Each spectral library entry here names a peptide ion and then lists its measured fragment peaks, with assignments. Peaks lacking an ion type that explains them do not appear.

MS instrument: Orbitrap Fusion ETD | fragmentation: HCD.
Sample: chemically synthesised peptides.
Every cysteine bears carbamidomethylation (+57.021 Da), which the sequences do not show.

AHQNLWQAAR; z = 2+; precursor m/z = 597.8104
110.071, 10 immonium H
175.119, 8 y1
181.108, 16 a2
209.103, 79 b2
246.156, 3 y2
266.124, 3 int(HQ)
317.193, 8 y3
319.147, 4 b3-H2O
320.135, 3 b3-NH3
337.161, 17 b3
356.192, 1 int(QNL)
445.251, 9 y4
451.203, 6 b4
536.292, 3 a5
547.258, 1 b5-NH3
553.780, 3 y9-NH3++
562.290, 36 y9++
564.291, 7 b5
588.804, 4 precursor-H2O++
589.296, 18 precursor-NH3++
631.331, 23 y5
744.414, 12 y6
750.366, 2 b6
858.457, 48 y7
878.427, 2 b7
949.457, 2 b8
969.488, 18 y8-NH3
986.515, 100 y8
Posterior probability: 99%

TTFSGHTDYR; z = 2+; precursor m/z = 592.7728
110.071, 4 immonium H
120.081, 21 immonium F
136.075, 2 immonium Y
175.106, 19 a2
185.092, 9 b2-H2O
203.102, 18 b2
207.112, 2 int(FS-CO)
221.128, 5 int(TF-CO)
235.107, 3 int(FS)
249.122, 2 int(TF)
321.155, 2 y2-NH3
332.160, 11 b3-H2O
337.154, 2 y5-H2O++
338.182, 100 y2
346.161, 6 y5++
354.141, 3 int(HTD)
365.666, 2 y6-H2O++
374.670, 6 y6++
409.182, 3 y7-H2O++
411.162, 3 int(GHTD)
418.188, 13 y7++
437.201, 2 b4
453.209, 4 y3
482.717, 8 y8-H2O++
491.722, 38 y8++
533.239, 5 y9-H2O++
542.245, 13 y9++
554.256, 13 y4
583.766, 14 precursor-H2O++
603.289, 5 a6
613.277, 2 b6-H2O
631.278, 4 b6
691.315, 14 y5
732.334, 1 b7
748.337, 29 y6
817.359, 3 y7-H2O
818.347, 2 y7-NH3
829.349, 7 b8-H2O
835.369, 53 y7
847.356, 23 b8
964.433, 2 y8-H2O
965.415, 2 y8-NH3
982.436, 48 y8
1083.479, 3 y9
Posterior probability: 99%

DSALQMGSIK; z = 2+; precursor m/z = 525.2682
129.102, 44 y1-H2O
130.086, 20 y1-NH3
147.113, 54 y1
157.133, 21 int(AL-CO)
175.071, 40 a2
185.055, 62 b2-H2O
185.128, 13 int(AL)
201.122, 6 int(SI)
203.066, 34 b2
242.149, 5 int(LQ)
256.092, 98 b3-H2O
260.198, 28 y2
274.102, 40 b3
347.228, 17 y3
387.186, 13 b4
388.721, 13 y7++
404.250, 33 y4
459.247, 17 y9-NH3++
516.758, 10 precursor-NH3++
535.291, 70 y5
645.336, 25 y6-H2O
646.323, 47 y6-NH3
663.349, 100 y6
758.416, 10 y7-H2O
776.431, 94 y7
847.471, 59 y8
Posterior probability: 99%

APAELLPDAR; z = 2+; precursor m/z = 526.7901
141.102, 45 a2
169.097, 51 b2
173.092, 2 int(AE-CO)
175.119, 5 y1
201.087, 5 int(AE)
222.123, 4 b3-H2O
240.134, 20 b3
243.134, 2 int(EL)
246.156, 100 y2
298.139, 32 int(PAE)
314.170, 6 int(AEL)
341.182, 6 a4
351.167, 2 b4-H2O
356.218, 2 int(ELL)
361.183, 3 y3
369.176, 25 b4
411.223, 24 int(PAEL)
427.254, 1 int(AELL)
441.208, 7 y4-NH3
454.265, 11 a5
458.235, 72 y4
464.248, 4 b5-H2O
482.262, 24 b5
491.271, 65 y9++
517.787, 2 precursor-H2O++
524.307, 15 int(PAELL)
567.349, 10 a6
571.319, 57 y5
595.344, 14 b6
684.403, 61 y6
795.440, 4 y7-H2O
807.423, 5 b8
813.445, 56 y7
866.468, 2 y8-H2O
884.482, 91 y8
981.536, 5 y9
Posterior probability: 99%

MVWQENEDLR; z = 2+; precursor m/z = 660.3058
101.071, 1 immonium Q
104.053, 9 immonium M
159.091, 85 immonium W
175.119, 14 y1
203.121, 86 a2
231.116, 23 b2
258.108, 3 int(QE)
258.159, 1 int(VW-CO)
286.154, 6 int(VW)
288.203, 36 y2
315.145, 19 y5-NH3++
359.123, 1 int(NED)
403.228, 10 y3
417.195, 6 b3
443.204, 9 y7-H2O++
443.700, 1 y7-NH3++
444.187, 4 int(WQE)
452.212, 3 y7++
528.225, 32 b4-NH3
532.274, 6 y4
536.245, 1 y8-H2O++
536.738, 13 y8-NH3++
545.251, 12 b4
629.288, 4 y5-NH3
646.314, 36 y5
651.792, 3 precursor-NH3++
757.347, 13 y6-H2O
758.336, 4 y6-NH3
775.357, 80 y6
885.406, 11 y7-H2O
886.390, 58 y7-NH3
903.416, 73 y7
1071.484, 2 y8-H2O
1072.471, 4 y8-NH3
1089.494, 100 y8
1188.561, 7 y9
Posterior probability: 99%